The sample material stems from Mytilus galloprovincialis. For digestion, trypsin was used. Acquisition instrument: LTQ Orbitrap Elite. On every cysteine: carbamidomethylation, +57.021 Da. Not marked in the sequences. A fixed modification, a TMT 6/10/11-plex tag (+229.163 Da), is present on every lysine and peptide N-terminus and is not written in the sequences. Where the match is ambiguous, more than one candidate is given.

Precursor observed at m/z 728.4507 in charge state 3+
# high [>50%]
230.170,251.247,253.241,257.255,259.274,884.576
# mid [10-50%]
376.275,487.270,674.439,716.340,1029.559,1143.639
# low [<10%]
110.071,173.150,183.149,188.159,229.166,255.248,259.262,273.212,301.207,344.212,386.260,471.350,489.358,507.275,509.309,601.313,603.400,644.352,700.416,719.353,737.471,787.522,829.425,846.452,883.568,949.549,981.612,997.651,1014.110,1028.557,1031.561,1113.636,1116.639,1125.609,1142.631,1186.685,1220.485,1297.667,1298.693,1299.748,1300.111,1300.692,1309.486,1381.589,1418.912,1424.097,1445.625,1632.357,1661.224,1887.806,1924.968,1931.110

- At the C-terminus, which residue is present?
  Lysine (K)

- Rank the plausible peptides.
  AADNDIKIPIANLK (99%)

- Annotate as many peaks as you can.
  230.170 (whole tag), 273.212 (a1), 301.207 (b1), 376.275 (y1), 471.350 (y2-H2O), 487.270 (b3), 489.358 (y2), 509.309 (PIANL internal), 601.313 (b4), 603.400 (y3), 674.439 (y4), 700.416 (NDIK internal), 716.340 (b5), 787.522 (y5), 829.425 (b6), 884.576 (y6), 997.651 (y7), 1186.685 (b7)

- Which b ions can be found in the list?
  b1, b3, b4, b5, b6 and b7.

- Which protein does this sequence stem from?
  Peptidase S9 prolyl oligopeptidase catalytic domain-containing protein (MGAL_10B015436, A0A8B6CZV8), residues 674 to 687.

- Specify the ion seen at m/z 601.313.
  The signal at m/z 601.313 corresponds to b4, namely the first 4 residues (AADN), charge 1+.